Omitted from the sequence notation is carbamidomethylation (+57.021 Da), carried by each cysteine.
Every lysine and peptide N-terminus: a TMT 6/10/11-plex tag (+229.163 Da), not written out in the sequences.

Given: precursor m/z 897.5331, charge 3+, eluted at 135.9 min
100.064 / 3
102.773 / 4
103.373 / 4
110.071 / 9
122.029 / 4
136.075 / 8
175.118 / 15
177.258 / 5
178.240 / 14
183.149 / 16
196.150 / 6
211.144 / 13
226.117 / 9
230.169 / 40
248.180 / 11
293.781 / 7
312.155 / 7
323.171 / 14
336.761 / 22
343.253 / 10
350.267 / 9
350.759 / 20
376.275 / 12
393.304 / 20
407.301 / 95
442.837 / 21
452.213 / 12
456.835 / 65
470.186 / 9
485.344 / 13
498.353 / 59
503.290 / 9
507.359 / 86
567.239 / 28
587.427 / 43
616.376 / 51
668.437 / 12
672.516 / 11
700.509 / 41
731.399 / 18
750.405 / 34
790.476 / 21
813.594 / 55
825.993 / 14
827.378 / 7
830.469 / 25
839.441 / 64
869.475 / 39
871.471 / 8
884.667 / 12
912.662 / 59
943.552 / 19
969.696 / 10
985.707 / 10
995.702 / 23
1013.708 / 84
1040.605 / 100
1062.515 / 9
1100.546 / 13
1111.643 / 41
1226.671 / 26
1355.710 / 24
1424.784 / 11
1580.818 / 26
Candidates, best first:
1) KILVTPPQEDAPLVDITNIR	99%
Mods: only the fixed ones
Formula: C116[13C]8H210N28[15N]2O35
Share of listed intensity explained: 79%
Bond coverage: 16 of 19
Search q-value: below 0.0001
Protein match: Transketolase (TKT, A0ABI7YVR3)
Organism: Felis catus
Peak identities:
- y1, 175.118
- int PL-CO, 183.149
- int PL, 211.144
- int PQ, 226.117
- intact tag, 230.169
- int PPQ, 323.171
- b2++, 350.759
- b3++, 407.301
- int PPQE, 452.213
- b4++, 456.835
- int PQED, 470.186
- b5-H2O++, 498.353
- y4, 503.290
- b5++, 507.359
- int PPQED, 567.239
- b1, 587.427
- y5, 616.376
- b8++, 668.437
- a2, 672.516
- b2, 700.509
- y6, 731.399
- b10++, 790.476
- b3, 813.594
- b11++, 825.993
- y7, 830.469
- y15++, 839.441
- a4, 884.667
- b4, 912.662
- y8, 943.552
- b5-H2O, 995.702
- b5, 1013.708
- y9, 1040.605
- y10, 1111.643
- y11, 1226.671
- y12, 1355.710
- y14, 1580.818

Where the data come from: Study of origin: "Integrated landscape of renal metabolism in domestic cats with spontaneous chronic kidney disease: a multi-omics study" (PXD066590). The sample material stems from Felis catus. Experimental condition: material: kidney cortex. Proteins were subjected to digestion with trypsin. The peptides were measured on Orbitrap Fusion Lumos.